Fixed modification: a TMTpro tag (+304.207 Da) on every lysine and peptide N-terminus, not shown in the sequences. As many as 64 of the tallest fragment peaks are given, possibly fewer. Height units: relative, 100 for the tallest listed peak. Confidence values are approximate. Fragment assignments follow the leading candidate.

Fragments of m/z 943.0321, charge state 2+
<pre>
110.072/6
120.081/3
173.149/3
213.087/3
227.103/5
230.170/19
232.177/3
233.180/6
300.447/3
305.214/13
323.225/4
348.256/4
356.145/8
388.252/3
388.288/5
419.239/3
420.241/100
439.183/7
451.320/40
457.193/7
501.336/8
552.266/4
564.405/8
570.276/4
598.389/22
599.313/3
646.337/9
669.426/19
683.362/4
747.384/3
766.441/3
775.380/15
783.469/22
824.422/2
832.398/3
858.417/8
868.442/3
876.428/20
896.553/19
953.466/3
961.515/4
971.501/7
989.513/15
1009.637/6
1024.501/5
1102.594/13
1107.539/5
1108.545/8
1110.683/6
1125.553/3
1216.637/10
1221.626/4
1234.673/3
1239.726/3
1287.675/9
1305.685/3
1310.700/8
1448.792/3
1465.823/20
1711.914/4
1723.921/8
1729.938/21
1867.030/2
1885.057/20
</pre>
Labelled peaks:
120.081: Imm-F
227.103: int PE
305.214: tag ion
356.145: int PEE
420.241: b1
451.320: y1
457.193: int PEET
570.276: int PEETI
598.389: y2
646.337: b3
669.426: y3
683.362: int PEETIL
747.384: a4
766.441: y4-NH3
775.380: b4
783.469: y4
858.417: b5-H2O
876.428: b5
896.553: y5
961.515: a6
971.501: b6-H2O
989.513: b6
1009.637: y6
1102.594: b7
1110.683: y7
1216.637: b8
1239.726: y8
1287.675: b9
1448.792: y10-NH3
1465.823: y10
1885.057: p
Assignment: DPEETILNAFK
Estimated probability: 99%
Alternatives: none close
Formula: C73[13C]14H139N15[15N]4O26
Error: +0.4 ppm
Matched intensity: 71%
Cleavages seen: 9 of 10
Source protein: Myosin regulatory light chain 2, ventricular/cardiac muscle isoform (MYL2, P10916)
Neutral mass: 1884.050 Da

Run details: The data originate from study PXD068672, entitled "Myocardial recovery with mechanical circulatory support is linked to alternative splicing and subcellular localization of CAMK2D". The sample was obtained from Homo sapiens. SP3 digestion with Lys-C/trypsin, serial TiO2 then Fe-NTA phosphopeptide enrichment, TMTpro labelling, high-pH reversed-phase fractionation into 12 fractions, nanoLC C18 on Q Exactive HF-X, MS2 by HCD. The sample: material: left ventricular myocardium. Protein digestion was performed with trypsin. The mass spectrometer was Q Exactive HF-X. Charge deconvolution was applied to those fragments whose charge was readable.